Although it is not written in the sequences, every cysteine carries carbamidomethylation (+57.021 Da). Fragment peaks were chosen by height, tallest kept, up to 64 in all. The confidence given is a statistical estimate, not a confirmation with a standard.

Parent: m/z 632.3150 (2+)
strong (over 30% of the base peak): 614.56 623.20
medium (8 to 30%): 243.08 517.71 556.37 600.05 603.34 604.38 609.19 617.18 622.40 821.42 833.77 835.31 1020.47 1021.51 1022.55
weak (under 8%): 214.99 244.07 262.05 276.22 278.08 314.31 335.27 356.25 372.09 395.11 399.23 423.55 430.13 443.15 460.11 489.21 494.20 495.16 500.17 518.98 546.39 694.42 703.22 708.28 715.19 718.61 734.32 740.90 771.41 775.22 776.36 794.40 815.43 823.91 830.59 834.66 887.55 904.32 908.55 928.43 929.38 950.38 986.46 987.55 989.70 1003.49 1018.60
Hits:
1. LEAESMGFFTK[+4.0251]	99%
Modified residues: a SILAC label on K11
Calculated mass: 1262.6155 Da
Cleavages seen: 7 of 10
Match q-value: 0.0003
Source protein: DCN1-like protein 5 (DCUN1D5, Q9BTE7)
Residues: 93-103
Organism: Homo sapiens
Measured neutral mass: 1262.615 Da
Order not shown by the fragments: L1-E2, F9-K11
Peak assignments: 623.20 [parent-H2O++], 1021.51 [y9], 603.34 [y5], 604.38 [y5 M+1], 821.42 [y7], 243.08 [b2], 1022.55 [y9 M+1], 546.39 [y4], 950.38 [y8], 1003.49 [y9-H2O], 443.15 [b4], 734.32 [y6], 399.23 [y3], 314.31 [b3]

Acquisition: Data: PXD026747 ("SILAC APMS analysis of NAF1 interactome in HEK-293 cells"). The material is from Homo sapiens. Affinity purification of GFP-tagged H/ACA RNP proteins (NAF1, NHP2, GAR1) from inducible HEK293 cells with SILAC labelling against control cells without the tagged protein. The aim is to map the interactome and the assembly intermediates of box H/ACA RNPs. Sample details: strain: Flp-In T-REx 293; material: cells; time: 3 h induction. Protease used: trypsin. MS instrument: LTQ Orbitrap Elite. Low-resolution MS/MS; allow 0.5 m/z on fragment masses.